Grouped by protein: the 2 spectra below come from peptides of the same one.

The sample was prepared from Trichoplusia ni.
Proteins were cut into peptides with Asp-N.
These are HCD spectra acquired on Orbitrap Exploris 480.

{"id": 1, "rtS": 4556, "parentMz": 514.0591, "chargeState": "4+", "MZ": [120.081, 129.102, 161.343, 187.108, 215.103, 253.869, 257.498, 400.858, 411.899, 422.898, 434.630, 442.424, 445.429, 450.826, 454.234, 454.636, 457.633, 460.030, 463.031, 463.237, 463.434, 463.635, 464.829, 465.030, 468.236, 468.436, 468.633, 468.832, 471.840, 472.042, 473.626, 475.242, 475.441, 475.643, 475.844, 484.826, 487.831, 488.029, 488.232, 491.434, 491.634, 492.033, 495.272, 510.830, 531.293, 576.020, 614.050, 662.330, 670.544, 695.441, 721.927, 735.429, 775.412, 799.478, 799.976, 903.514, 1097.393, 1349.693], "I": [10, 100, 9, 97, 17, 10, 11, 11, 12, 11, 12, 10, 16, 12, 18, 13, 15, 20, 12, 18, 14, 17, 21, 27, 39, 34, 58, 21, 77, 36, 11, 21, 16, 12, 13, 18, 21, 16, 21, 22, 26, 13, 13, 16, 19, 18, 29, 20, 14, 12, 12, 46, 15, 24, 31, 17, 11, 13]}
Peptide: DVIKKPLDIKKIMNRIE, 0.99
Peaks accounted for: a2 (187.108) | y12²⁺ (735.429) | y13²⁺ M+1 (799.976) | y13²⁺ (799.478) | y5 (662.330) | y4 (531.293) | y14³⁺ (576.020) | y7 (903.514) | b2 (215.103) | y6 (775.412) | int(PLDIKK) (695.441)

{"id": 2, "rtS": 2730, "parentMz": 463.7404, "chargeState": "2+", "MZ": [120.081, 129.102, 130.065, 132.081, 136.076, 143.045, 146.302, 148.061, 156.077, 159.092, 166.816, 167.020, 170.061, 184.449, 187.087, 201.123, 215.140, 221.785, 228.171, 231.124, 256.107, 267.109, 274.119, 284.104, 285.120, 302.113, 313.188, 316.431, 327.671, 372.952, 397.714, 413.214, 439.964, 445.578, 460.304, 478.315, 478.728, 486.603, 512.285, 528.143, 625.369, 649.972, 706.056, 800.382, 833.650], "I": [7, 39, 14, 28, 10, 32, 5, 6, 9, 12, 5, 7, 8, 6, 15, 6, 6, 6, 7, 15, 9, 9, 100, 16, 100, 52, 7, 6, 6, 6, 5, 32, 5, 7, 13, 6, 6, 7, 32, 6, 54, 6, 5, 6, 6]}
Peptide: DWLVKHE, 0.99
Peaks accounted for: a2 (274.119) | y2 (285.120) | y5 (625.369) | b2 (302.113) | y3 (413.214) | y4 (512.285) | b2-H2O (284.104) | imm(W) (159.092) | y2-H2O (267.109) | y5²⁺ (313.188) | int(VK) (228.171) | y1 (148.061) | int(LVKH) (478.315) | y6-NH3²⁺ (397.714)

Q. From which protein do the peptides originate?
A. ATP-dependent helicase brm (LOC113492515, A0A7E5VBY5).